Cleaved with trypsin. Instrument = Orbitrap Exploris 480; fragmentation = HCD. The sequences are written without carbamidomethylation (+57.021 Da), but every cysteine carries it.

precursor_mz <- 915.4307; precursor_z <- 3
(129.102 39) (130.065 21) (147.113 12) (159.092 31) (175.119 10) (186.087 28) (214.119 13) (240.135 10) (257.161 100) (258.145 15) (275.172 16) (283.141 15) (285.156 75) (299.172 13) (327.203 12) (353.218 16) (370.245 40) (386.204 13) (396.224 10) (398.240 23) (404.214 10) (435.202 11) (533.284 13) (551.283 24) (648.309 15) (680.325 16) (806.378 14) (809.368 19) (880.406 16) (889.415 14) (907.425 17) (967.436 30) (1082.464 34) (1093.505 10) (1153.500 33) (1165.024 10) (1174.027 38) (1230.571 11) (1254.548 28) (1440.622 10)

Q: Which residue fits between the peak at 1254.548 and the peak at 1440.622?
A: Observed 186.074, residue mass 186.079, matched to tryptophan (W).

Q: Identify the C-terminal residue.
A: K (lysine).

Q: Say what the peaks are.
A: [(129.10, "y1-H2O"), (147.11, "y1"), (159.09, "Imm-W"), (186.09, "b3"), (214.12, "GGV internal"), (257.16, "y2-H2O"), (258.15, "y2-NH3"), (275.17, "y2"), (283.14, "PAN internal"), (285.16, "b4"), (299.17, "ANL internal"), (327.20, "GGVL internal"), (370.25, "a5"), (386.20, "y3-H2O"), (396.22, "LPAN internal"), (398.24, "b5"), (404.21, "y3"), (533.28, "PANLH internal"), (551.28, "y4"), (648.31, "PANLHD internal"), (680.33, "y5"), (809.37, "y6"), (880.41, "y7"), (967.44, "y8"), (1082.46, "y9"), (1153.50, "y10"), (1165.02, "y21-H2O++"), (1174.03, "y21++"), (1230.57, "y22++"), (1254.55, "y11"), (1440.62, "y12")]

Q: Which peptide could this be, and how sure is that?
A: AGGVLPANLHDSATWTADSAEEFEQK, very high

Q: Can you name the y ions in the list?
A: y1, y2, y3, y4, y5, y6, y7, y8, y9, y10, y11, y12, y21 and y22.

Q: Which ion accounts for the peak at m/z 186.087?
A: The signal at m/z 186.087 corresponds to b3, namely the first 3 residues (AGG), charge 1+.

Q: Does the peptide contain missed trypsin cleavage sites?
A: No missed cleavages.

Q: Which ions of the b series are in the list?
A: b3, b4 and b5.